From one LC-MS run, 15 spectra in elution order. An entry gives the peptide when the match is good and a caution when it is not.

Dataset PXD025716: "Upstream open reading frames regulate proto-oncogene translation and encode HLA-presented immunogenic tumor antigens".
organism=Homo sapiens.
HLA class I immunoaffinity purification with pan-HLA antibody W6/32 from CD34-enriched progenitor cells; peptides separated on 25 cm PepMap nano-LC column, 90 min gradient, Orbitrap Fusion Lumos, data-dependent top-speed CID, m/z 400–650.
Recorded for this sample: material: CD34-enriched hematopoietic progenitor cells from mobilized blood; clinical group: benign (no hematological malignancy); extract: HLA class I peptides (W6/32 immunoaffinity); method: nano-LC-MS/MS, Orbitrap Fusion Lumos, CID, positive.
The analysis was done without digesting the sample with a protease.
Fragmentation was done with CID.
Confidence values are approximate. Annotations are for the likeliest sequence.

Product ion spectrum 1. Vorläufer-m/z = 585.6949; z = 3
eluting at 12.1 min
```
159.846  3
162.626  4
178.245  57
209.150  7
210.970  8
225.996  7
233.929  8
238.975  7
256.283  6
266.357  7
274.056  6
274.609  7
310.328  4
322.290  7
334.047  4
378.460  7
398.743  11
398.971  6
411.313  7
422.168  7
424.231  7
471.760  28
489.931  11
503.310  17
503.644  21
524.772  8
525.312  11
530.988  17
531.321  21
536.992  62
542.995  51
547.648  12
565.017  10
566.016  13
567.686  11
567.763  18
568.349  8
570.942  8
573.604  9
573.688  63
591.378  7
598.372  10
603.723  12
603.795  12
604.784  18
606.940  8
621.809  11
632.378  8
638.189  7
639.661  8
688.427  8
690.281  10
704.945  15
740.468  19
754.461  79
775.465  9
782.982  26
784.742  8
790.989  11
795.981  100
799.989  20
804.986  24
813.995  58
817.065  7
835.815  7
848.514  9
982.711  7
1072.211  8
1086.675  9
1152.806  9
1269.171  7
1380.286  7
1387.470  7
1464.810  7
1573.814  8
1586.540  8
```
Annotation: no ion series assigned
Matches: unidentified
Observed mass: 1754.063 Da

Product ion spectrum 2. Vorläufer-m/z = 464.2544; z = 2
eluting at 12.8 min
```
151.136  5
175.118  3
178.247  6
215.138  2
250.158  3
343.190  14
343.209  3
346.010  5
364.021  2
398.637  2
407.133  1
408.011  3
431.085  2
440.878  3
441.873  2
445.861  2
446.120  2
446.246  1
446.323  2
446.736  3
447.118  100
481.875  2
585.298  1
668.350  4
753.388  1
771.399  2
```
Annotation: no ion series assigned
Matches: no reliable match
Observed mass: 926.494 Da

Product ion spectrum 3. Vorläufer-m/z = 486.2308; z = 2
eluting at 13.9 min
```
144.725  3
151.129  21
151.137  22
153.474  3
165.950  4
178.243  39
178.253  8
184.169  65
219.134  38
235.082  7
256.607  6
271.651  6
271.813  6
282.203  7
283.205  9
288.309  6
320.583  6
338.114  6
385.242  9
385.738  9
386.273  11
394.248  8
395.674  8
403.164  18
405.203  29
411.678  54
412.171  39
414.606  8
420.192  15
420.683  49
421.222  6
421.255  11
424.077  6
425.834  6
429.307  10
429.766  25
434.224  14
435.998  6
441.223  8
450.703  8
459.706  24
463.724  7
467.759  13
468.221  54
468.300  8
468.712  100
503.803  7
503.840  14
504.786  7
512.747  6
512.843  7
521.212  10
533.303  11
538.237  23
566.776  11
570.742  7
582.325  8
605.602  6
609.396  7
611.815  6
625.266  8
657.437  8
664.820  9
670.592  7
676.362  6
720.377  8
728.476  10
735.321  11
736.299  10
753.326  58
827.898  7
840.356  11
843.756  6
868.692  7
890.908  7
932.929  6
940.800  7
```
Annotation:
y2 219.134
y4 434.224
b5 538.237
b6 625.266
b7 753.326
b8 840.356
b8 2+ 420.683
b5-NH3 521.212
b7-H2O 735.321
b7-NH3 736.299
b8-H2O 2+ 411.678
b8-NH3 2+ 412.171
Matches:
- QHSNASQSL (0.60)
- something unlisted (0.40)
Observed mass: 970.447 Da

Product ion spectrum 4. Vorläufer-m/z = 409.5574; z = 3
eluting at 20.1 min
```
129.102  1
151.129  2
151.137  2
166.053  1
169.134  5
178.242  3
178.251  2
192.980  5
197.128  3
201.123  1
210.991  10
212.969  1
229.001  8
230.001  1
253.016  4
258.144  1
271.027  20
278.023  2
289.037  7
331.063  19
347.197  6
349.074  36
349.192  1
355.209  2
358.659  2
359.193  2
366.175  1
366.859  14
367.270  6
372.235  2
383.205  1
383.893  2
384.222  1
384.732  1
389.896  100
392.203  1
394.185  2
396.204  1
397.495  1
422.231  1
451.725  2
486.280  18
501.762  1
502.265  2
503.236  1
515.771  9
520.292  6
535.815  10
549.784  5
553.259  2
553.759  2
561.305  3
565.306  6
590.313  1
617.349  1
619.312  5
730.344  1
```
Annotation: no ion series assigned
Matches: no peptide assigned
Observed mass: 1225.650 Da

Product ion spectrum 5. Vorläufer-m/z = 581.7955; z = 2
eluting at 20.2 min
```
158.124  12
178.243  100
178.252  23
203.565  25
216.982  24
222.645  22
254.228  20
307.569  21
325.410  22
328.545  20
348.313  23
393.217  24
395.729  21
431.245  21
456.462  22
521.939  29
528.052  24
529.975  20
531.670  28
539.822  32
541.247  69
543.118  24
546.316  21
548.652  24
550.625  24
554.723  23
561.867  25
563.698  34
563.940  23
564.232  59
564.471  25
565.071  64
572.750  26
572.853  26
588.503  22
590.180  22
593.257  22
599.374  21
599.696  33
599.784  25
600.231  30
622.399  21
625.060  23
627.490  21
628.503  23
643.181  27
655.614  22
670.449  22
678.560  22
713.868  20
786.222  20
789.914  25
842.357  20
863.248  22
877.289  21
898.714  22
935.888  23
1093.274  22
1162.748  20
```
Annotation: no ion series assigned
Matches: no reliable match
Observed mass: 1161.576 Da

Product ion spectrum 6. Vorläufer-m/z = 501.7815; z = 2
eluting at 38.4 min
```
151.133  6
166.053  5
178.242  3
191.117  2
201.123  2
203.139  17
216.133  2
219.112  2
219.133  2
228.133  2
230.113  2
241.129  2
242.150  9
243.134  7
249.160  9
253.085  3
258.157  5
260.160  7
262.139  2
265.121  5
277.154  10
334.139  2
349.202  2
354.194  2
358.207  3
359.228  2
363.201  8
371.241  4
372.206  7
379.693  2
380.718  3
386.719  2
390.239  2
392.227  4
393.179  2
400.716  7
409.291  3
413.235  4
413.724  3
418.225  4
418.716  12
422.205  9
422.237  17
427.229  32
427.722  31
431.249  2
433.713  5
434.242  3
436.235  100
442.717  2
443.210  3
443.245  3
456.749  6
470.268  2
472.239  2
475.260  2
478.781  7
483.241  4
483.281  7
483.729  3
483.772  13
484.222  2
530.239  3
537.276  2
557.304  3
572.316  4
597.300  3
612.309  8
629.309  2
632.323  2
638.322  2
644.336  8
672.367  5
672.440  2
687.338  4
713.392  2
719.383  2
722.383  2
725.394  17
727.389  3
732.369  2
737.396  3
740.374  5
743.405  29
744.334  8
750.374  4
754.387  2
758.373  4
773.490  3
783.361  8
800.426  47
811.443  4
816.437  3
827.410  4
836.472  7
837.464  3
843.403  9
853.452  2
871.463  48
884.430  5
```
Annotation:
y2 203.139
y4 431.249
b2 258.157
b5 572.316
b6 687.338
b7 800.426
b7 2+ 400.716
b8 871.463
b8 2+ 436.235
y4-H2O 413.235
y6-NH3 629.309
b2-NH3 241.129
b4-NH3 427.229
b8-H2O 853.452
b8-NH3 2+ 427.722
Matches:
- TRVSQDIAL (0.85)
- something unlisted (0.15)
Calculated monoisotopic mass: 1001.5506 Da
Mass error: -2.1 ppm
Observed mass: 1001.548 Da

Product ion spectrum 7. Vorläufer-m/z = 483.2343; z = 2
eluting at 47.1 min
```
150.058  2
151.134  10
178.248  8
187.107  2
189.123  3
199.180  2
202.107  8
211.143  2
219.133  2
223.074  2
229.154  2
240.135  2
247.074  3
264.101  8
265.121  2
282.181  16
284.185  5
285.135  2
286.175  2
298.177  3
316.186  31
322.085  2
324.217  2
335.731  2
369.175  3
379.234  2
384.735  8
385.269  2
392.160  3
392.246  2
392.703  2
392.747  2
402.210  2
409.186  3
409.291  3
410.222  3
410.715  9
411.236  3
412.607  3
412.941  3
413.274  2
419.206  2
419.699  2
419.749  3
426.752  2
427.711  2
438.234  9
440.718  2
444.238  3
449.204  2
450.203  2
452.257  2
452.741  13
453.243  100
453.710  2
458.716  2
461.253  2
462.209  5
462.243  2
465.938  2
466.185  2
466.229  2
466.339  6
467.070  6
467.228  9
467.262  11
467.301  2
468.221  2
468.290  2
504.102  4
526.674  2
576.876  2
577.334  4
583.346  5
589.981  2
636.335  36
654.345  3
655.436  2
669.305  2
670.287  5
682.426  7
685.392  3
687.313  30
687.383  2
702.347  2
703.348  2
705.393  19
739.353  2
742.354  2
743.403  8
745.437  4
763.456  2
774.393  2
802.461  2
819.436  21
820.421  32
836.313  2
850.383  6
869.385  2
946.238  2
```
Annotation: no ion series assigned
Matches: no reliable match
Observed mass: 964.454 Da

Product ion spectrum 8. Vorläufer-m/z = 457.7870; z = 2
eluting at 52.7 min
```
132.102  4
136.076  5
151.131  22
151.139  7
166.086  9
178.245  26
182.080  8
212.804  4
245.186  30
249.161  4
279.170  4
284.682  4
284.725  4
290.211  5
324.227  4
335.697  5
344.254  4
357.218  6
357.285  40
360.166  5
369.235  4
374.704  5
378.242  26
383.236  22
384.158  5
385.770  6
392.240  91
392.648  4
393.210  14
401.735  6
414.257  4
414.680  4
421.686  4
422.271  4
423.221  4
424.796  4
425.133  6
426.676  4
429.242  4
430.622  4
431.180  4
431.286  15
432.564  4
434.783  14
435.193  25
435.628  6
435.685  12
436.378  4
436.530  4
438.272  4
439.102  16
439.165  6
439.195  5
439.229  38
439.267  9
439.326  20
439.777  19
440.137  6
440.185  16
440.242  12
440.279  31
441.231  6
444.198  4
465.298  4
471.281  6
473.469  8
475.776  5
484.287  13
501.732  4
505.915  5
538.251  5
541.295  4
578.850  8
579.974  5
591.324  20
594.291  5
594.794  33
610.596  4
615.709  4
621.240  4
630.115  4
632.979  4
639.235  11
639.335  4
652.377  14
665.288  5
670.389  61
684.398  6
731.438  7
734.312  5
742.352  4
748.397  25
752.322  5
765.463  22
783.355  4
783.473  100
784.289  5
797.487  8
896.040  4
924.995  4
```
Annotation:
y1 132.102
y2 245.186
y3 344.254
y4 431.286
b4 484.287
b6 670.389
b6 2+ 335.697
b7 783.473
b7 2+ 392.240
b6-H2O 652.377
b7-H2O 765.463
b7-H2O 2+ 383.236
Matches:
- ERVVSVLL (0.80)
- something unlisted (0.20)
Observed mass: 913.559 Da

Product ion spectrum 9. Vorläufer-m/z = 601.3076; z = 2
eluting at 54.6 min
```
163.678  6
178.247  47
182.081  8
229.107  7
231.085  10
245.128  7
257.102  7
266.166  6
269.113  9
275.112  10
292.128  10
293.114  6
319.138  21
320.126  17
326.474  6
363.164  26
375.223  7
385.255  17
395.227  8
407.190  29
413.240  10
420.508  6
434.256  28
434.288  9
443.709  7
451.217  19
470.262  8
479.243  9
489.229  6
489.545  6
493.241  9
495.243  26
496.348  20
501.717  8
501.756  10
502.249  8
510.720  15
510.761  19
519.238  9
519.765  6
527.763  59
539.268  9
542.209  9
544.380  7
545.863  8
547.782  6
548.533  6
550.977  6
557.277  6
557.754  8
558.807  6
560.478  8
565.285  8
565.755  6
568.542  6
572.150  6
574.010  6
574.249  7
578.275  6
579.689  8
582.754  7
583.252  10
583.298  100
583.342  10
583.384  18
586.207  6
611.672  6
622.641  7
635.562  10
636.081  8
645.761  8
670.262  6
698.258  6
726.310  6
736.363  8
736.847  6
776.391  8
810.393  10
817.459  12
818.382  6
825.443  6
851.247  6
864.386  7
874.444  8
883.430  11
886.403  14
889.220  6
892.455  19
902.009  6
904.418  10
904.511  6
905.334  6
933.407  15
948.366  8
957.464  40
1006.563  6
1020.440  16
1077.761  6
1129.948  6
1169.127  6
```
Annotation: no ion series assigned
Matches: none found
Observed mass: 1200.601 Da

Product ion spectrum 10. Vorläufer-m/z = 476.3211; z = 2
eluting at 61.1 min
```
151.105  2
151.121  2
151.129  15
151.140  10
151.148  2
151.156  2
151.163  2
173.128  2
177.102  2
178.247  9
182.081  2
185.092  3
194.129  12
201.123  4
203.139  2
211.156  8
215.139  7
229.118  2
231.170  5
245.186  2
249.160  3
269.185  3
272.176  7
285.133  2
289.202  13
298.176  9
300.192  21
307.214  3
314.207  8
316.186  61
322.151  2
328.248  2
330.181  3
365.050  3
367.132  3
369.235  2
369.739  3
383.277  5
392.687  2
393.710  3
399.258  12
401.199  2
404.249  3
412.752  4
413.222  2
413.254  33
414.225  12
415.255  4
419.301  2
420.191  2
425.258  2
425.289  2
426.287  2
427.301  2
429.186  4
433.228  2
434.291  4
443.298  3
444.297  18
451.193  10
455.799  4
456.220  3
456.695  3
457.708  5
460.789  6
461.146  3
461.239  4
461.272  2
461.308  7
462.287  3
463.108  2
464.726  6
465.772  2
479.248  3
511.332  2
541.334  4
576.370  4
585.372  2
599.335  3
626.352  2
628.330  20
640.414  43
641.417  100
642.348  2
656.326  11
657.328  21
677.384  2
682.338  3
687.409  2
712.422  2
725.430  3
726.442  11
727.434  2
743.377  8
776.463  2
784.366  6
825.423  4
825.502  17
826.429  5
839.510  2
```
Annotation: no ion series assigned
Matches: no reliable match
Observed mass: 950.628 Da

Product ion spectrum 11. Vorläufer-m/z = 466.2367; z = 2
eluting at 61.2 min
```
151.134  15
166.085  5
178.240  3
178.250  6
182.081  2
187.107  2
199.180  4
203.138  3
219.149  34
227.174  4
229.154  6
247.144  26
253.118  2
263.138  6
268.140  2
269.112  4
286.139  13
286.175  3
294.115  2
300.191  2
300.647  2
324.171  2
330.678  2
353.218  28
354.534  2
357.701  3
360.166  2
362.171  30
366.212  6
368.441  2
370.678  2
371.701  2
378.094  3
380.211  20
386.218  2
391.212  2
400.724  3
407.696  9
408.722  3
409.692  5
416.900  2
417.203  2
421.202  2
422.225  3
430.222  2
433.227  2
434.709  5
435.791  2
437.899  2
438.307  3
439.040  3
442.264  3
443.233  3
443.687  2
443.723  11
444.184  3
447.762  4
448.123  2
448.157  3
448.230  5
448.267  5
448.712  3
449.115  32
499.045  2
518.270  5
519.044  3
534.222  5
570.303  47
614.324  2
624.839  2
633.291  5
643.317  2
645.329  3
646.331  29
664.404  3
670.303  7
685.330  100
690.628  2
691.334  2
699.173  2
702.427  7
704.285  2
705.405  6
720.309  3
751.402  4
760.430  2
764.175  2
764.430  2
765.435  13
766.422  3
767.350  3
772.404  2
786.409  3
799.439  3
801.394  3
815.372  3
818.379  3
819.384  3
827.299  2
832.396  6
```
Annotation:
y1 166.085
y3 360.166
y5 570.303
y6 685.330
y7 832.396
b2 247.144
b3 362.171
y7-H2O 2+ 407.696
a2 219.149
Matches:
- VFDPIGHF (0.90)
Calculated monoisotopic mass: 930.4600 Da
Mass error: -1.2 ppm
Observed mass: 930.459 Da

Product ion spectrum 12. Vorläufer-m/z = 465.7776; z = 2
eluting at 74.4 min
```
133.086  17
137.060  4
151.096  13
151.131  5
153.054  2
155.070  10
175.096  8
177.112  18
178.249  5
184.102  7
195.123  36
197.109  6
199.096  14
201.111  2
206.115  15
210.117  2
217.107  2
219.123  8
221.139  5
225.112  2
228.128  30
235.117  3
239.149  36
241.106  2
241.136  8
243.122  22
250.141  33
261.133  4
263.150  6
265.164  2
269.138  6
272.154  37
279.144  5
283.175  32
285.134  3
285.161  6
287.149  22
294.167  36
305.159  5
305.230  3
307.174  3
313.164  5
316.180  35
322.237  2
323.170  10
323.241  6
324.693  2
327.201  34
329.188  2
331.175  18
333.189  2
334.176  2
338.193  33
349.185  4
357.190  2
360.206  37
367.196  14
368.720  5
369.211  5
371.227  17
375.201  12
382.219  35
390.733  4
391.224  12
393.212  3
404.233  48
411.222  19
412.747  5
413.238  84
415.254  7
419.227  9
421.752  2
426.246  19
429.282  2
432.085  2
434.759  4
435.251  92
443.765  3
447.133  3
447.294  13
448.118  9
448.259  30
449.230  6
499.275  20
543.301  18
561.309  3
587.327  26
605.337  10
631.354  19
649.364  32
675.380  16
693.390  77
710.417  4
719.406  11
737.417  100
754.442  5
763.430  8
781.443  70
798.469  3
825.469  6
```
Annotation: no ion series assigned
Matches: no peptide assigned
Observed mass: 929.541 Da

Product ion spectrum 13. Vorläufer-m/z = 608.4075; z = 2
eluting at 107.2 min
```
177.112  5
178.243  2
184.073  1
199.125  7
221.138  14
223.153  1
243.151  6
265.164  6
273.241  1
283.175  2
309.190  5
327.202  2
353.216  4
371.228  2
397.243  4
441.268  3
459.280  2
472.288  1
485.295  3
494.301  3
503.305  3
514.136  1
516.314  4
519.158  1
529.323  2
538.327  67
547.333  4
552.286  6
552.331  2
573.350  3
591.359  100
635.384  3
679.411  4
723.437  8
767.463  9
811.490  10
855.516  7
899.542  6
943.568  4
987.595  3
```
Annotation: no ion series assigned
Matches: unknown
Observed mass: 1214.800 Da

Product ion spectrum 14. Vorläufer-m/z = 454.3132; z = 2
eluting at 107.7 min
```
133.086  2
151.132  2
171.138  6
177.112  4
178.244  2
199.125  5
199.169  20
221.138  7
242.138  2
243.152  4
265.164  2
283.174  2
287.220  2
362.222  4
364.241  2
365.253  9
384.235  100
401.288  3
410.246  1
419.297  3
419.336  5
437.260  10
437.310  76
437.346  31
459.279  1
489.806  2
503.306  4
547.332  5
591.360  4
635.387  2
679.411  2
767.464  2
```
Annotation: no ion series assigned
Matches: unidentified
Observed mass: 906.612 Da

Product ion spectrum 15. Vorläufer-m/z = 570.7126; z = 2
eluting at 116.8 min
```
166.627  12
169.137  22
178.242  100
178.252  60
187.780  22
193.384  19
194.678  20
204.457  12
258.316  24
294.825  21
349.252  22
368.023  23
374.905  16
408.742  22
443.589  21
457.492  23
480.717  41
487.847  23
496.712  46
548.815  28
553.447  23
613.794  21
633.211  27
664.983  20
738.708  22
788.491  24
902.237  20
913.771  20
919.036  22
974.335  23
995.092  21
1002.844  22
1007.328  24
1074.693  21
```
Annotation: no ion series assigned
Matches: no peptide assigned
Observed mass: 1139.411 Da